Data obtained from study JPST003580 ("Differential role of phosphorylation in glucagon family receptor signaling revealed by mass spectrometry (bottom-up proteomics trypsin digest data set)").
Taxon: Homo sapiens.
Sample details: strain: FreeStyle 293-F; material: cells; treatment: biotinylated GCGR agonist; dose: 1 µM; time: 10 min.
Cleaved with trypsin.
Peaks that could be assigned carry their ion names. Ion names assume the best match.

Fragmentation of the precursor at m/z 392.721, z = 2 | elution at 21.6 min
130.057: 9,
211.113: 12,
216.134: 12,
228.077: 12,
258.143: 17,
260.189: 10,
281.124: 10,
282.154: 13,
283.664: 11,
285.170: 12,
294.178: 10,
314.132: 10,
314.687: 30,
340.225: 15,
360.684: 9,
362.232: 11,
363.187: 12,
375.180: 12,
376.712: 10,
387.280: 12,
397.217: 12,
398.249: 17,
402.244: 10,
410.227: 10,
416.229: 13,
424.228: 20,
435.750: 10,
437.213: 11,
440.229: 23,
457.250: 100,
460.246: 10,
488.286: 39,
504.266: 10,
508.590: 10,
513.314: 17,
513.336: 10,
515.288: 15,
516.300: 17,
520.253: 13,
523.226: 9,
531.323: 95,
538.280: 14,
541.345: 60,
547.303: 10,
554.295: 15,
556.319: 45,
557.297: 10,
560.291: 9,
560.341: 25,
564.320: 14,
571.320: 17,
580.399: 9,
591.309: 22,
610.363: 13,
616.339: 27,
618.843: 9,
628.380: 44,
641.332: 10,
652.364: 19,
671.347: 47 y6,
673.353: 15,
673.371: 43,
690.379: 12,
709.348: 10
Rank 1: IPPSGWK
Probability: 60%
Close rivals: other (40%)